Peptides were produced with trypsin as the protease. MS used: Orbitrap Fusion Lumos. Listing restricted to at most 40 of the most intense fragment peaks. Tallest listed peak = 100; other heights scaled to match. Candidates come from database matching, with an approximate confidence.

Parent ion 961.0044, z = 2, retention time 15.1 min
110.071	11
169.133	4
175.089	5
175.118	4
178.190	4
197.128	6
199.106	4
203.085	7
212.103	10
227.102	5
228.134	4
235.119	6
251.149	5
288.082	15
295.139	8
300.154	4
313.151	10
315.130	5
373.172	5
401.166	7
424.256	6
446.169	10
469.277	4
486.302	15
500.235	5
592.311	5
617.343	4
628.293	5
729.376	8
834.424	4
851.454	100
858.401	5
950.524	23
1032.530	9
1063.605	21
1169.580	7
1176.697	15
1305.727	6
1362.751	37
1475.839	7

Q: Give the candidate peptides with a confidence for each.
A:
#1 MAAGDIGELLVPHMPTIR (confidence 99%)

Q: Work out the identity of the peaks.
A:
y_7 851.454
y_12 1362.751
y_8 950.524
y_9 1063.605
y_10 1176.697
y_4 486.302
imm(H) 110.071
b_5 446.169
b_2 203.085
y_13 1475.839
VP internal 197.128
y_11 1305.727
PH internal 235.119
AAGD internal 315.130
a_2 175.089
b_9 858.401
IGE internal 300.154
VP-28 internal 169.133
PT internal 199.106
y_1 175.118
y_5 617.343
y_4-17 469.277
y_7-17 834.424

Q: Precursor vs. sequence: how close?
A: Computed m/z 961.0053, giving -1.0 ppm error.

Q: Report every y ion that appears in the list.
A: y1, y4, y5, y7, y8, y9, y10, y11, y12 and y13.